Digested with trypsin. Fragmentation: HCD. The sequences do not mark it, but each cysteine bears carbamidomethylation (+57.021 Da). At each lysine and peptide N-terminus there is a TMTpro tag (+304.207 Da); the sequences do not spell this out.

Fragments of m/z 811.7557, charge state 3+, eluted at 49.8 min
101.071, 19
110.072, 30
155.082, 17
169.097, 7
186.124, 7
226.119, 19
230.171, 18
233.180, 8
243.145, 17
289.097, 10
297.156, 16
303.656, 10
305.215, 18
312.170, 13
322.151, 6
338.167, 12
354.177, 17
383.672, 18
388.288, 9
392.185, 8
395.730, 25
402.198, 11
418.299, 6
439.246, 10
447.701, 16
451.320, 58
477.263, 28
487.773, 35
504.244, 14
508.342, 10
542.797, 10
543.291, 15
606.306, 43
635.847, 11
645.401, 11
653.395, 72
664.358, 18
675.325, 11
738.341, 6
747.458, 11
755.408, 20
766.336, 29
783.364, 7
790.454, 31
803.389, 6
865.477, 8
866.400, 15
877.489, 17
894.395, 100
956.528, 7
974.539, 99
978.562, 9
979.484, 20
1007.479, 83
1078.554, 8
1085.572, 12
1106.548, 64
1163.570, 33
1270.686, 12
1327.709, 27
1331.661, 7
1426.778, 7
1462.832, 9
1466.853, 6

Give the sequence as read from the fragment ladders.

The precursor at m/z 811.7557 with charge 3+ has a neutral mass of 2432.245 Da.

y-ion ladder, read starting at the C-terminus, from H2O plus a proton (19.018):
y1 451.320: +432.302 = K(+304.21)
y(n) 653.395: +202.075 = a gap consistent with A + M, or D + S
y(n) 790.454: +137.059 = H
y(n) 877.489: +87.035 = S
y(n) 974.539: +97.050 = P
y(n) 1270.686: +296.147 = residues not identified by this step
y(n) 1327.709: +57.023 = G
y(n) 1426.778: +99.069 = V
From the end of the y ladder to the whole peptide (MH+): 1006.47 = residues not identified by this step

b series read N-terminus first; origin at a proton (1.007):
b2 477.263: +476.256 = a gap consistent with D + G, after taking off the terminal +304.21
b3 606.306: +129.043 = E
b4 766.336: +160.030 = C(+57.02)
b5 894.395: +128.059 = Q
b6 1007.479: +113.084 = L/I
b7 1106.548: +99.069 = V
b8 1163.570: +57.022 = G
b10 1331.661: +168.091 = a gap consistent with A + P

b 1331.661 plus y 974.539 differs from the neutral mass plus two protons by 128.06 = Q

That gives <476.256>ECQLVG<168.091>QPSH<202.075>K; these steps do not settle the rest. Leu and Ile weigh the same, so both are written L.

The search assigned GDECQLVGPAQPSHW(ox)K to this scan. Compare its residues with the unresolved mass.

The gap of 476.256 is (tmtpro)-GD, calculated 476.256.
The gap of 168.091 is PA, calculated 168.090.
The gap of 202.075 is W(ox), calculated 202.074.
The peptide's calculated mass is 2432.240 Da.

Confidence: probable
Annotated peaks: Q immonium 101.071, H immonium 110.072, int. GP 155.082, int. PA 169.097, int. QP 226.119, int. CQ 289.097, int. PAQ 297.156, tag ion 305.215, int. PSH 322.151, int. GPAQ 354.177, y3++ 395.730, y4++ 439.246, y1 451.320, b2 477.263, y5++ 487.773, y6-H2O++ 542.797, y6-NH3++ 543.291, b3 606.306, y8++ 635.847, y2 653.395, y9++ 664.358, a4 738.341, b4 766.336, y3 790.454, a5 866.400, y4 877.489, b5 894.395, y5-H2O 956.528, y5 974.539, a6 979.484, b6 1007.479, a7 1078.554, y6-NH3 1085.572, b7 1106.548, b8 1163.570, y8 1270.686, y9 1327.709, b10 1331.661, y10 1426.778